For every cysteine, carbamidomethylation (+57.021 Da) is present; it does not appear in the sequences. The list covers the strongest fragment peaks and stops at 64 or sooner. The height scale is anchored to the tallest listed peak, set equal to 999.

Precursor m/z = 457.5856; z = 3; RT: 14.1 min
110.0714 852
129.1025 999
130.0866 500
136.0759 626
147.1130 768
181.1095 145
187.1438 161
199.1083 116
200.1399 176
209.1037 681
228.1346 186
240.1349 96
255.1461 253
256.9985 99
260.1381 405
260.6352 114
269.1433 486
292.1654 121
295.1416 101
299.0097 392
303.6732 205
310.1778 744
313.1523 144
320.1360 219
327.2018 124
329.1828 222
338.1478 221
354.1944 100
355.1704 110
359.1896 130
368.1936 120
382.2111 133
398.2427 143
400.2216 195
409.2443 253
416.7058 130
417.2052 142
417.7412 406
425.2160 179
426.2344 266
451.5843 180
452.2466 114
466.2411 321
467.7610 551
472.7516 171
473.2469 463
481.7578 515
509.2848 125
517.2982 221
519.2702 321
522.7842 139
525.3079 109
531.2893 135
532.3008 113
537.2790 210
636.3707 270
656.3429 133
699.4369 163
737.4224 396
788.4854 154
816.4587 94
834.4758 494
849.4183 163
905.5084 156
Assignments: imm(H) at 110.0714, y1-H2O at 129.1025, y1-NH3 at 130.0866, imm(Y) at 136.0759, y1 at 147.1130, a2 at 181.1095, internal PT at 199.1083, internal KA at 200.1399, b2 at 209.1037, internal NI at 228.1346, b5-H2O++ at 260.1381, b5++ at 269.1433, y2-H2O at 292.1654, internal PTN-H2O at 295.1416, y2 at 310.1778, internal PTN at 313.1523, b3-H2O at 320.1360, internal NIV at 327.2018, internal AEK at 329.1828, b3 at 338.1478, b7-H2O++ at 359.1896, b7++ at 368.1936, internal KAPT at 398.2427, internal AEKA at 400.2216, y3 at 409.2443, b8-NH3++ at 416.7058, y7++ at 417.7412, b8++ at 425.2160, internal EKAP at 426.2344, p-H2O+++ at 451.5843, b4 at 466.2411, b9-H2O++ at 472.7516, b9-NH3++ at 473.2469, b9++ at 481.7578, a5 at 509.2848, y9++ at 517.2982, b5-H2O at 519.2702, b10-NH3++ at 522.7842, internal PTNIV at 525.3079, b10++ at 531.2893, b5 at 537.2790, y5 at 636.3707, y6 at 737.4224, y7-H2O at 816.4587, y7 at 834.4758, b8 at 849.4183, y8 at 905.5084
Assignment: HAEKAPTNIVYK
ID confidence: confident
Modifications: none
Molecular formula: C62H99N17O18
Calculated monoisotopic mass: 1369.7354 Da
Precursor error: -0.3 ppm
Matched intensity: 82%
Cleavages seen: 10 of 11
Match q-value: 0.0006
Protein's organism: Homo sapiens
Residues whose order the peaks leave open: H1-A2

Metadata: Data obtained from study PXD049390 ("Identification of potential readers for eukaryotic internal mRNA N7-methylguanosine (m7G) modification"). The sample material stems from Homo sapiens. Experimental condition: strain: HepG2; material: cell lysate; extract: biotinylated RNA probe streptavidin pull-down; fraction: gel band 06. Proteolytic enzyme: trypsin. Instrument: Orbitrap Fusion Lumos.